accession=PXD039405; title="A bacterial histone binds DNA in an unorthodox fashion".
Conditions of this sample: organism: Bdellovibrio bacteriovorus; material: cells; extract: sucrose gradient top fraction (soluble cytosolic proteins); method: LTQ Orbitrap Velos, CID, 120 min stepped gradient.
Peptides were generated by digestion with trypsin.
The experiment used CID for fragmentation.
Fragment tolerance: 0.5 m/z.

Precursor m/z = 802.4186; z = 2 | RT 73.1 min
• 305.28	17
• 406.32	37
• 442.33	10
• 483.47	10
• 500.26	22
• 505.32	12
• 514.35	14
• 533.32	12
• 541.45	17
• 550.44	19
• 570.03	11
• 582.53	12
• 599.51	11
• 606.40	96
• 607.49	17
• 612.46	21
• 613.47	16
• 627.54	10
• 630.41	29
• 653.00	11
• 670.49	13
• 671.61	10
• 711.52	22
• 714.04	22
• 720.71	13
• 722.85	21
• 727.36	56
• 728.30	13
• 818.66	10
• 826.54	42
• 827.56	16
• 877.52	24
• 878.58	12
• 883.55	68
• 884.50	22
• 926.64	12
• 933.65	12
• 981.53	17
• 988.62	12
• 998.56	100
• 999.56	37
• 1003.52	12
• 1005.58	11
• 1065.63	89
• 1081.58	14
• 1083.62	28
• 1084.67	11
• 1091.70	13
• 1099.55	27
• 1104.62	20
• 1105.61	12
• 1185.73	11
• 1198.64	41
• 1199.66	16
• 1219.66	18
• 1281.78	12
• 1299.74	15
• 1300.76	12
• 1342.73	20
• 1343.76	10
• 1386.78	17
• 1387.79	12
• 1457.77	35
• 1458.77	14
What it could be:
#1 DIRDVQVGDTVTSAK (99%)
Elemental formula: C66H114N20O26 | Precursor error: +0.8 ppm | Bond coverage: 12 of 14 | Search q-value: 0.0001 | Protein match: Elongation factor 4 (lepA, P60930) | Organism: Bdellovibrio bacteriovorus | Residues whose order the peaks leave open: D1-R3
Fragment assignments:
• 305.28	17 y3
• 406.32	37 y4
• 442.33	10 b8²⁺
• 483.47	10 ?
• 500.26	22 b4
• 505.32	12 y5
• 514.35	14 ?
• 533.32	12 ?
• 541.45	17 ?
• 550.44	19 b10²⁺
• 570.03	11 ?
• 582.53	12 ?
• 599.51	11 ?
• 606.40	96 y6
• 607.49	17 y6 13C
• 612.46	21 ?
• 613.47	16 ?
• 627.54	10 ?
• 630.41	29 ?
• 653.00	11 ?
• 670.49	13 ?
• 671.61	10 ?
• 711.52	22 ?
• 714.04	22 ?
• 720.71	13 ?
• 722.85	21 ?
• 727.36	56 b6
• 728.30	13 b6 13C
• 818.66	10 ?
• 826.54	42 b7
• 827.56	16 b7 13C
• 877.52	24 y9
• 878.58	12 y9 13C
• 883.55	68 b8
• 884.50	22 b8 13C
• 926.64	12 ?
• 933.65	12 ?
• 981.53	17 b9-NH3
• 988.62	12 ?
• 998.56	100 b9
• 999.56	37 b9 13C
• 1003.52	12 ?
• 1005.58	11 y10
• 1065.63	89 ?
• 1081.58	14 b10-H2O
• 1083.62	28 ?
• 1084.67	11 ?
• 1091.70	13 ?
• 1099.55	27 b10
• 1104.62	20 y11
• 1105.61	12 y11 13C
• 1185.73	11 ?
• 1198.64	41 b11
• 1199.66	16 b11 13C
• 1219.66	18 y12
• 1281.78	12 b12-H2O
• 1299.74	15 b12
• 1300.76	12 b12 13C
• 1342.73	20 ?
• 1343.76	10 ?
• 1386.78	17 b13
• 1387.79	12 b13 13C
• 1457.77	35 b14
• 1458.77	14 b14 13C